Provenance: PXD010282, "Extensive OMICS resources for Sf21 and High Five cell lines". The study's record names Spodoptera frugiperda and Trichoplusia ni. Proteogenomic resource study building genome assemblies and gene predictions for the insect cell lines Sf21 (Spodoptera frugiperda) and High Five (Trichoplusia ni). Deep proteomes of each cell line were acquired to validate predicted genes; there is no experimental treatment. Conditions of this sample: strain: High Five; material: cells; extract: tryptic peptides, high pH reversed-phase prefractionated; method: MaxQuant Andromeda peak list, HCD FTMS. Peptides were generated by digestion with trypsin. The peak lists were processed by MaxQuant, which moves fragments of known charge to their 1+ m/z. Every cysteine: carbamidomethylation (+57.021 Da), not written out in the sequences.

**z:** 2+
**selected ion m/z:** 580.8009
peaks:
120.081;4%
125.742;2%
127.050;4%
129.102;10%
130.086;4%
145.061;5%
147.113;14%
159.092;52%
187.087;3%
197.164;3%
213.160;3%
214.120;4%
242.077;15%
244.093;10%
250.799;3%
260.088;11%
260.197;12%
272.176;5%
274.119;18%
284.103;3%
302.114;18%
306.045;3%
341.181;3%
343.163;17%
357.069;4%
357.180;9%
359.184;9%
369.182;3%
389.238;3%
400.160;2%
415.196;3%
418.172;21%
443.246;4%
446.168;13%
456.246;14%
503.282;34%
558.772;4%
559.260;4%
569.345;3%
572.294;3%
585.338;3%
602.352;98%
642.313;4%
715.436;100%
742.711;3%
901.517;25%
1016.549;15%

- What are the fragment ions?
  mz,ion
147.113,y1
260.197,y2
389.238,y3
503.282,y4
602.352,y5
715.436,y6
901.517,y7
1016.549,y8
145.061,b2
260.088,b3
446.168,b4
129.102,y1-H2O
130.086,y1-NH3
127.050,b2-H2O
242.077,b3-H2O
418.172,a4
572.294,p-NH3(2+)
213.160,internal IV
214.120,internal VN
244.093,internal NE
274.119,internal DW-CO
302.114,internal DW
343.163,internal VNE
357.180,internal NEL
415.196,internal DWI
456.246,internal IVNE
159.092,immonium W

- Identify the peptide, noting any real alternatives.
  GSDWIVNELK
Match confidence: high
Could also be: nothing close

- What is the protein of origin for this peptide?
  NADH dehydrogenase [ubiquinone] flavoprotein 1, mitochondrial (LOC113501038, A0A7E5WCD1, Trichoplusia ni), residues 84 to 93.